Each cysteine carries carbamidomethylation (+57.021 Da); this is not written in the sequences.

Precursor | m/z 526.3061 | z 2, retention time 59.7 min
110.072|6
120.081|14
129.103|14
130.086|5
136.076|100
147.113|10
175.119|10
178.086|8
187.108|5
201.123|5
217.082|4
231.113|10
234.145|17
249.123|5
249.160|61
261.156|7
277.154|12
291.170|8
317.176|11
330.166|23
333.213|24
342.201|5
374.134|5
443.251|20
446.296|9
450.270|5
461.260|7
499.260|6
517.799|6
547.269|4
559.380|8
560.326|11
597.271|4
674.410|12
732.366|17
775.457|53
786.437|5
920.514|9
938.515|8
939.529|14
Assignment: LYTDLIVSK
Posterior probability: 0.99
Elemental formula: C49H82N10O15 | Theoretical neutral mass: 1050.5961 Da | Precursor error: +1.5 ppm | Matched intensity: 70% | Bonds covered: 8 of 8 | From protein: Dynein axonemal heavy chain 7 (Dhc36C, A0A6H2EJG3) | Residues: 437-445 | Organism: Drosophila melanogaster | Observed mass: 1050.598 Da
Ions assigned:
110.072|6 "unknown"
120.081|14 "unknown"
129.103|14 "y1-H2O"
130.086|5 "y1-NH3"
136.076|100 "imm Y"
147.113|10 "y1"
175.119|10 "unknown"
178.086|8 "unknown"
187.108|5 "internal-VS"
201.123|5 "unknown"
217.082|4 "internal-TD"
231.113|10 "unknown"
234.145|17 "y2"
249.123|5 "unknown"
249.160|61 "a2"
261.156|7 "unknown"
277.154|12 "b2"
291.170|8 "unknown"
317.176|11 "unknown"
330.166|23 "internal-TDL"
333.213|24 "y3"
342.201|5 "internal-DLI"
374.134|5 "unknown"
443.251|20 "internal-TDLI"
446.296|9 "y4"
450.270|5 "unknown"
461.260|7 "unknown"
499.260|6 "unknown"
517.799|6 "unknown"
547.269|4 "unknown"
559.380|8 "y5"
560.326|11 "unknown"
597.271|4 "unknown"
674.410|12 "y6"
732.366|17 "unknown"
775.457|53 "y7"
786.437|5 "unknown"
920.514|9 "y8-H2O"
938.515|8 "y8"
939.529|14 "unknown"

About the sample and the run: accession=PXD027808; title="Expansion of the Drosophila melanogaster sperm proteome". Sample organism: Drosophila melanogaster. Proteomic analysis of sperm isolated from seminal vesicles of Drosophila melanogaster males to expand the sperm proteome. Sperm came from 7-day-old virgin and mated males, about 300 males pooled per replicate, with two biological replicates per condition planned. Recorded for this sample: strain: w1118; material: sperm from seminal vesicles; time: 7 days old; medium: cornmeal medium. The digest was prepared with trypsin. MS used: Q Exactive.